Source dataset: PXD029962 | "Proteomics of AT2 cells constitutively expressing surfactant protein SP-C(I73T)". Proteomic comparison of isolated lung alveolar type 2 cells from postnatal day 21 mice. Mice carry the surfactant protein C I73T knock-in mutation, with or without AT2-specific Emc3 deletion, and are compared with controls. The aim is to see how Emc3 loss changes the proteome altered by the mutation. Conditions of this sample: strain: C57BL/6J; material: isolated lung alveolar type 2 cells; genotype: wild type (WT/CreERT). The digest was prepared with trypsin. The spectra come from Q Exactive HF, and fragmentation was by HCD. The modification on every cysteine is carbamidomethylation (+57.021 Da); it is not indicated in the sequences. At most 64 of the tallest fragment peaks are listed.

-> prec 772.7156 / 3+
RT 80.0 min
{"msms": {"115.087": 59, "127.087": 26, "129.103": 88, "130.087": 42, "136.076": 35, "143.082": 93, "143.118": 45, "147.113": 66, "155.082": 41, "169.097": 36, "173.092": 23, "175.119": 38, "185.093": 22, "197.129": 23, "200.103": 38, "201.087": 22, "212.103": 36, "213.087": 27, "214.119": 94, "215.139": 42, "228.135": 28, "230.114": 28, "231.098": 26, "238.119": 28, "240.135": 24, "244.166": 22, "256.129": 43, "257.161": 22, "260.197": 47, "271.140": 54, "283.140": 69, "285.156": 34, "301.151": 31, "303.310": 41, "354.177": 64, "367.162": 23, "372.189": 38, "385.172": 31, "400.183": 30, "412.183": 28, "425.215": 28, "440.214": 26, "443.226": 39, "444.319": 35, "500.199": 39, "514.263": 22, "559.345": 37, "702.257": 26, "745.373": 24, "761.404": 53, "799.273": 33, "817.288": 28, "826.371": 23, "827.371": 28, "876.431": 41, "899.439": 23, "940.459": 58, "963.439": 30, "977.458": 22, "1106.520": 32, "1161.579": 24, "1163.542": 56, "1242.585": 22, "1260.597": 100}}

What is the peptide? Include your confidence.
AAAASAAEAGIATPGTEDSDDALLK (high)

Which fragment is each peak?
ion	m/z
y1	147.113
y2	260.197
y4	444.319
y5	559.345
y7	761.404
y8	876.431
y10	1106.520
y11	1163.542
y12	1260.597
b2	143.082
b3	214.119
b4	285.156
b5	372.189
b6	443.226
b7	514.263
y1-H2O	129.103
y1-NH3	130.087
y12-H2O	1242.585
b5-H2O	354.177
b6-H2O	425.215
a2	115.087
a4	257.161
internal PG-CO	127.087
internal PG	155.082
internal AT	173.092
internal AE	201.087
internal AAS-H2O	212.103
internal TE-H2O	213.087
internal AAS	230.114
internal TE	231.098
internal TPG-H2O	238.119
internal TPG	256.129
internal AAAS	301.151
internal PGTE	385.172
internal PGTED	500.199

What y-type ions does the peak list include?
y1, y2, y4, y5, y7, y8, y10, y11 and y12.

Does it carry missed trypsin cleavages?
Zero.

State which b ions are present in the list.
b2, b3, b4, b5, b6 and b7.